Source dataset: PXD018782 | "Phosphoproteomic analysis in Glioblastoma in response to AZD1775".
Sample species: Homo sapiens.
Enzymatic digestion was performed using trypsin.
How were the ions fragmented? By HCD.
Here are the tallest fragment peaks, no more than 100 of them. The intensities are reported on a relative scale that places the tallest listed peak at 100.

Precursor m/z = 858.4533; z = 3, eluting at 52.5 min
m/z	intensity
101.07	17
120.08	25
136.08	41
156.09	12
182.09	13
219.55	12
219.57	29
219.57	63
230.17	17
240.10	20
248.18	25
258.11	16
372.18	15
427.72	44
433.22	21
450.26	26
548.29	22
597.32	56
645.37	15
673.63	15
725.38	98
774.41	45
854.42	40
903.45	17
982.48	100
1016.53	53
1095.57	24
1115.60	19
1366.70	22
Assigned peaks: 101.07 imm(Q); 120.08 imm(F); 136.08 imm(Y); 230.17 intact tag; 240.10 internal QE-H2O; 258.11 internal QE; 372.18 internal LEE; 433.22 y4; 450.26 b2; 597.32 b3; 645.37 y6; 725.38 b4; 774.41 y7; 854.42 b5; 903.45 y8; 982.48 b6; 1016.53 y9; 1095.57 b7; 1115.60 y10
Ranked matches:
  (tmt)-YGFQEQLLYSVLEELVNSGR (confident, 99%)
PTMs: a TMT 6/10/11-plex tag on the N-terminus
Chemical formula: C114[13C]4H182N27[15N]O36
Calculated monoisotopic mass: 2572.3376 Da
Error: +0.2 ppm
Intensity explained: 72%
Cleavages seen: 12 of 19